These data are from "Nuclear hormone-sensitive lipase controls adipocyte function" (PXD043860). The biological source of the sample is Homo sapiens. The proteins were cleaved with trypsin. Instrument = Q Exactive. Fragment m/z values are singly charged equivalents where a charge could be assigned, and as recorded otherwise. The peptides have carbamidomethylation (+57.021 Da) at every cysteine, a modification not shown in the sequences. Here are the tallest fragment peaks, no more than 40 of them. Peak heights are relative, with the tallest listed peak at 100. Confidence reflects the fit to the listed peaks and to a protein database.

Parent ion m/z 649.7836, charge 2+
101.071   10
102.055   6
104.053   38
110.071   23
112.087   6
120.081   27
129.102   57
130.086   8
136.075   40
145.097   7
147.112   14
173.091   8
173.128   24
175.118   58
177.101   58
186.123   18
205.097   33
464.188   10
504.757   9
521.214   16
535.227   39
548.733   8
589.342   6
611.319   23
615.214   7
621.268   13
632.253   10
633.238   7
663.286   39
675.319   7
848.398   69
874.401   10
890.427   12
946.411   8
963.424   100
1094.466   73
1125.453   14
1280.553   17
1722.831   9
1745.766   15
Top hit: GFMDGKQACER, very high, 99%
Mods: only the fixed ones
Molecular formula: C52H83N17O18S2
Calculated monoisotopic mass: 1297.5543 Da
Mass error: -1.3 ppm
Share of listed intensity explained: 63%
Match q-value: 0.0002
Precursor neutral mass: 1297.553 Da
Order not shown by the fragments: G5-K6, C9-E10
Peak annotations: y8 963.424; y9 1094.466; y7 848.398; a2 177.101; y1 175.118; y5 663.286; y4 535.227; immonium M 104.053; b2 205.097; immonium F 120.081; int(GK) 186.123; y10(2+) 621.268; y3 464.188; immonium Q 101.071; y8-NH3 946.411; immonium E 102.055; immonium R-NH3 112.087